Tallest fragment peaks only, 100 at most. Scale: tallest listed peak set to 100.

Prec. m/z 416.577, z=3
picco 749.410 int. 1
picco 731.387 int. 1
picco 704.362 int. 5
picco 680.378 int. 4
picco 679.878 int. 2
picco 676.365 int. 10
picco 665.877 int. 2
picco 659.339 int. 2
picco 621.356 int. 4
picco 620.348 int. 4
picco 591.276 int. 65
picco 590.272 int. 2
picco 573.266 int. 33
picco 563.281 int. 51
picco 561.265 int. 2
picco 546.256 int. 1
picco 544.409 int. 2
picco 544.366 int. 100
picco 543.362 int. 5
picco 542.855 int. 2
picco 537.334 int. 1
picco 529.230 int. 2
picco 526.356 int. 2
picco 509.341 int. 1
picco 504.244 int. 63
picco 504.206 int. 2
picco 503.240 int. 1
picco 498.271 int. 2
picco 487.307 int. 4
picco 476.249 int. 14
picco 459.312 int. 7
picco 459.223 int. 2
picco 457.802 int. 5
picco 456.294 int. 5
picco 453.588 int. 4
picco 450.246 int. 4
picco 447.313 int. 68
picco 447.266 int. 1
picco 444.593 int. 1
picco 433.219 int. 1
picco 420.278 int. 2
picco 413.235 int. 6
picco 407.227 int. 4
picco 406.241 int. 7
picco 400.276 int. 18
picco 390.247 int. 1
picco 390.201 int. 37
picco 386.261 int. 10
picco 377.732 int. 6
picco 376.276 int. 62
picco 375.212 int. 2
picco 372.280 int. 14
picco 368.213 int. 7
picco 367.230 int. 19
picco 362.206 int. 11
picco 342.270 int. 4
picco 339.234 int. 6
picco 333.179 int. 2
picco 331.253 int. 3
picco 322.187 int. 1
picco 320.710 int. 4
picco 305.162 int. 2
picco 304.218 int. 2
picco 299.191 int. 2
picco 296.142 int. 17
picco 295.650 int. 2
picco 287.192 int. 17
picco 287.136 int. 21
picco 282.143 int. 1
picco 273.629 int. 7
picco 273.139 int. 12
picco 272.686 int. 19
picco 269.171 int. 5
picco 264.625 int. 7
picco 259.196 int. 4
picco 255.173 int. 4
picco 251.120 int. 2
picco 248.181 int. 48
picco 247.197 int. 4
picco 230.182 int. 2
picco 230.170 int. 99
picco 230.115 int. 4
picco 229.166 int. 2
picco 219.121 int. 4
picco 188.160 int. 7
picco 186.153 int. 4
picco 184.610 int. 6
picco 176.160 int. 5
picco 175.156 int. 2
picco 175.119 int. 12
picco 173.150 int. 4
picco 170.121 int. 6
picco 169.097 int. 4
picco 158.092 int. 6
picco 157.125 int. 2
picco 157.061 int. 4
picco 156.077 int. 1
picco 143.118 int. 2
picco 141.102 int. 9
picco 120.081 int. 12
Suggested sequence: [TMT6plex]-C[Carbamidomethyl]NSLPAK[TMT6plex]
Match probability: 98%
Mods: a TMT 6/10/11-plex tag on the N-terminus, carbamidomethylation on C1 and a TMT 6/10/11-plex tag on K7
Explained intensity: 60%
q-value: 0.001
From protein: Vacuolar protein sorting-associated protein 29 (VPS29, Q9UBQ0)
Peaks accounted for: 141.102 int PA-CO; 169.097 int PA; 230.170 tag ion; 272.686 y3²⁺; 362.206 a1; 376.276 y1; 390.201 b1; 447.313 y2; 476.249 a2; 504.244 b2; 526.356 y3-H2O; 544.366 y3; 563.281 a3; 573.266 b3-H2O; 591.276 b3; 676.365 a4; 704.362 b4

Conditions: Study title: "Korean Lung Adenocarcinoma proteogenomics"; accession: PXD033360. Sample source (organism): Homo sapiens. Sample details: material: lung tissue; clinical group: never-smoker lung adenocarcinoma without EGFR or ALK alteration; extract: tryptic peptides, high-pH reversed-phase fraction, global proteome; fraction: 2. Cleavage enzyme: trypsin. The spectra come from Q Exactive, and fragmentation was by HCD.